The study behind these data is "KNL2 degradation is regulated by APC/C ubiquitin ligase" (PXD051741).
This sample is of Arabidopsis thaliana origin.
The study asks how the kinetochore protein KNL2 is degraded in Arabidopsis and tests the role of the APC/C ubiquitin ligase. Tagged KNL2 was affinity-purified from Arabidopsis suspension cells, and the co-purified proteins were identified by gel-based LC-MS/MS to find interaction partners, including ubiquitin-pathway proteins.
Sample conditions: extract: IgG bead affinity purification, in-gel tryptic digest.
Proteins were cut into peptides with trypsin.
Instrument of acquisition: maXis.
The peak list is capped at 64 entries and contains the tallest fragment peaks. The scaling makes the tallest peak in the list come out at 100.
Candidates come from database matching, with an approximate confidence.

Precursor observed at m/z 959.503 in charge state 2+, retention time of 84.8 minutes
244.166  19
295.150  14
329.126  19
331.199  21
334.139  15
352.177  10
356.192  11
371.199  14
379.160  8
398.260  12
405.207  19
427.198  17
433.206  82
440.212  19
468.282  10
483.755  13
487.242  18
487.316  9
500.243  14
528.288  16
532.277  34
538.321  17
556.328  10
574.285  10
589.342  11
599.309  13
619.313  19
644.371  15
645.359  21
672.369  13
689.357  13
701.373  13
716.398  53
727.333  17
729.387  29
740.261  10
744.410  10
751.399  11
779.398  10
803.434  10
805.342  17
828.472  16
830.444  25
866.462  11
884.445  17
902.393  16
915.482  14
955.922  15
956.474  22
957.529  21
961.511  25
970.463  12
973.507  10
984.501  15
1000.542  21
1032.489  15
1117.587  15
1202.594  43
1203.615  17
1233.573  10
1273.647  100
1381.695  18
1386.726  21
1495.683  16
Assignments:
- 244.17: y2 +PK
- 331.20: y3 +S
- 644.37: y6 +DVV
- 830.44: y7 +W
- 1000.54: y9 +GL
- 1202.59: y11 +SD
- 1273.65: y12 +A
- 1386.73: y13 +L
- 433.21: b4
- 532.28: b5 +V
- 645.36: b6 +L
- 716.40: b7 +A
- 803.43: b8 +S
Candidate: DVFAVLASDGLWDVVSPK (0.99)
Mods: none; Monoisotopic mass: 1916.9884 Da; Bonds covered: 10 of 17; Measured neutral mass: 1916.991 Da